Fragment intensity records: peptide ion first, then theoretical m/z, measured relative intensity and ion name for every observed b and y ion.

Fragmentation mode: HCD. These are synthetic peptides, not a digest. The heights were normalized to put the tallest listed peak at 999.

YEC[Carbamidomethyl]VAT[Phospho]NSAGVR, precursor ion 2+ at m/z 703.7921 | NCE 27
175.119: 310 (y1)
293.113: 789 (b2)
331.209: 290 (y3)
402.246: 200 (y4)
453.144: 999 (b3)
489.278: 300 (y5)
552.212: 210 (b4)
557.739: 929 (y10++)
603.321: 390 (y6)
622.260: 90 (y11++)
623.249: 100 (b5)
784.335: 300 (y7)
855.372: 899 (y8)
954.440: 509 (y9)
1114.471: 440 (y10)

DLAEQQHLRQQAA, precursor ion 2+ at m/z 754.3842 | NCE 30
229.118: 450 (b2)
289.151: 70 (y3)
300.155: 320 (b3)
429.198: 220 (b4)
540.289: 90 (y9++)
546.283: 170 (b9++)
557.257: 80 (b5)
573.310: 729 (y5)
604.810: 330 (y10++)
610.313: 260 (b10++)
640.329: 519 (y11++)
674.342: 979 (b11++)
685.315: 150 (b6)
686.394: 579 (y6)
696.871: 320 (y12++)
709.860: 999 (b12++)
822.374: 250 (b7)
823.453: 599 (y7)
935.458: 220 (b8)
951.512: 390 (y8)
1079.570: 240 (y9)
1091.559: 230 (b9)
1208.613: 260 (y10)
1219.618: 110 (b10)
1279.650: 100 (y11)

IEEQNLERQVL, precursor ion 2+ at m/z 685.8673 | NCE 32
132.102: 90 (y1)
231.170: 100 (y2)
243.134: 999 (b2)
372.177: 160 (b3)
500.235: 90 (b4)
506.757: 140 (b8++)
570.786: 240 (b9++)
614.278: 100 (b5)
644.373: 539 (y5)
727.362: 70 (b6)
757.457: 350 (y6)
871.500: 799 (y7)
999.558: 509 (y8)
1012.506: 270 (b8)
1128.601: 909 (y9)
1140.564: 320 (b9)
1239.633: 90 (b10)
1257.643: 310 (y10)

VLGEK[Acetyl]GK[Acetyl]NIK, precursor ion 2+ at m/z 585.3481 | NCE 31
147.113: 160 (y1)
213.160: 250 (b2)
260.197: 60 (y2)
270.181: 80 (b3)
374.240: 120 (y3)
386.240: 150 (y6++)
399.224: 30 (b4)
450.761: 20 (y7++)
479.272: 120 (y8++)
535.814: 210 (y9++)
544.345: 40 (y4)
601.367: 440 (y5)
771.472: 300 (y6)
900.515: 90 (y7)
910.499: 20 (b8)
957.536: 999 (y8)
1070.620: 70 (y9)

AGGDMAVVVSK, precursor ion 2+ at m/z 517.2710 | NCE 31
129.066: 500 (b2)
147.113: 120 (y1)
186.087: 230 (b3)
234.145: 629 (y2)
301.114: 430 (b4)
333.213: 529 (y3)
367.217: 70 (y7++)
432.155: 160 (b5)
432.282: 559 (y4)
503.192: 100 (b6)
531.350: 569 (y5)
602.260: 100 (b7)
602.387: 999 (y6)
701.329: 50 (b8)
733.428: 470 (y7)
848.455: 160 (y8)
905.476: 360 (y9)
962.498: 350 (y10)

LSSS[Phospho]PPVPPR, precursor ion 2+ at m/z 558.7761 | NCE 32
175.119: 310 (y1)
201.123: 340 (b2)
283.176: 90 (y5++)
331.703: 370 (y6++)
369.224: 999 (y3)
468.293: 110 (y4)
565.346: 759 (y5)
662.398: 729 (y6)
916.429: 80 (y8)
1003.461: 120 (y9)

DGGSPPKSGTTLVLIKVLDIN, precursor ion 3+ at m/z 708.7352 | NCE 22
133.061: 779 (y1)
230.077: 30 (b3)
246.145: 100 (y2)
317.109: 70 (b4)
361.172: 340 (y3)
474.256: 40 (y4)
493.233: 50 (b11++)
549.775: 220 (b12++)
570.374: 30 (y10++)
599.309: 440 (b13++)
655.851: 330 (b14++)
701.419: 140 (y6)
712.393: 90 (b15++)
814.503: 280 (y7)
825.975: 170 (b17++)
882.517: 999 (b18++)
927.587: 250 (y8)
940.030: 460 (b19++)
996.572: 450 (b20++)
1026.656: 90 (y9)
1098.543: 110 (b12)
1197.611: 60 (b13)

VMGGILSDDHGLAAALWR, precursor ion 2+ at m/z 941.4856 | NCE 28
175.119: 150 (y1)
231.116: 40 (b2)
288.138: 20 (b3)
345.159: 200 (b4)
361.198: 140 (y2)
458.243: 270 (b5)
474.282: 130 (y3)
497.783: 20 (y9++)
545.319: 170 (y4)
555.296: 40 (y10++)
571.327: 160 (b6)
616.357: 230 (y5)
656.326: 150 (y12++)
687.394: 270 (y6)
712.868: 450 (y13++)
769.410: 140 (y14++)
773.386: 120 (b8)
797.920: 170 (y15++)
800.478: 100 (y7)
826.431: 999 (y16++)
857.499: 410 (y8)
888.413: 110 (b9)
891.951: 340 (y17++)
994.558: 440 (y9)
1025.472: 210 (b10)
1082.494: 30 (b11)
1109.585: 310 (y10)
1195.578: 110 (b12)
1224.612: 280 (y11)
1266.615: 140 (b13)
1311.644: 679 (y12)
1337.652: 90 (b14)
1408.689: 90 (b15)
1424.728: 370 (y13)
1521.773: 40 (b16)
1651.855: 40 (y16)

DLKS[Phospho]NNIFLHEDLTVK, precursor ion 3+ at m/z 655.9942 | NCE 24
147.113: 393 (y1)
229.118: 151 (b2)
421.224: 515 (y7++)
433.194: 151 (b7++)
460.313: 242 (y4)
477.766: 242 (y8++)
506.729: 182 (b8++)
551.301: 484 (y9++)
575.340: 151 (y5)
607.843: 151 (y10++)
631.800: 303 (b10++)
696.321: 151 (b11++)
704.383: 303 (y6)
752.297: 242 (b6)
753.835: 363 (b12++)
805.385: 999 (y13++)
841.441: 666 (y7)
860.901: 272 (b14++)
865.382: 242 (b7)
869.432: 484 (y14++)
910.435: 121 (b15++)
954.525: 454 (y8)
1101.594: 393 (y9)

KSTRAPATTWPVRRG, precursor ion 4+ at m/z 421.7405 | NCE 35
159.095: 80 (b3++)
292.685: 20 (y5++)
385.725: 20 (y6++)
436.248: 20 (y7++)
486.772: 40 (y8++)
490.276: 110 (y13+++)
519.287: 999 (y14+++)
522.291: 40 (y9++)
570.817: 60 (y10++)
584.363: 10 (y5)
606.336: 30 (y11++)

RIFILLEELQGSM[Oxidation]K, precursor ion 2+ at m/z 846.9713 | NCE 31
147.113: 555 (y1)
294.148: 444 (y2)
381.180: 222 (y3)
438.202: 666 (y4)
507.803: 222 (b8++)
530.345: 333 (b4)
564.345: 111 (b9++)
566.260: 222 (y5)
643.429: 444 (b5)
656.885: 111 (b11++)
679.344: 222 (y6)
756.513: 555 (b6)
808.387: 222 (y7)
885.556: 666 (b7)
937.430: 111 (y8)
1014.598: 999 (b8)
1050.514: 111 (y9)
1127.682: 666 (b9)
1255.741: 888 (b10)
1312.762: 444 (b11)
1399.794: 444 (b12)

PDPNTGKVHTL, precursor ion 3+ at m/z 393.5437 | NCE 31
132.102: 300 (y1)
213.087: 999 (b2)
233.150: 450 (y2)
310.140: 100 (b3)
370.208: 559 (y3)
424.183: 180 (b4)
435.246: 100 (y8++)
469.277: 180 (y4)
483.772: 420 (y9++)
654.393: 280 (y6)
755.441: 350 (y7)
869.484: 340 (y8)

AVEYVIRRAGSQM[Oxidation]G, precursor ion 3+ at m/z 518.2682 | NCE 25
171.113: 170 (b2)
223.075: 40 (y2)
300.155: 20 (b3)
496.259: 10 (y9++)
545.793: 20 (y10++)
601.836: 20 (b11++)
627.325: 160 (y11++)
665.865: 300 (b12++)
691.846: 999 (y12++)
739.383: 10 (b13++)
741.380: 70 (y13++)

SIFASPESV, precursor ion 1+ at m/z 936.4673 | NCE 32
118.086: 20 (y1)
201.123: 140 (b2)
205.118: 50 (y2)
334.161: 40 (y3)
348.192: 260 (b3)
419.229: 120 (b4)
431.214: 999 (y4)
506.261: 60 (b5)
518.246: 200 (y5)
736.351: 20 (y7)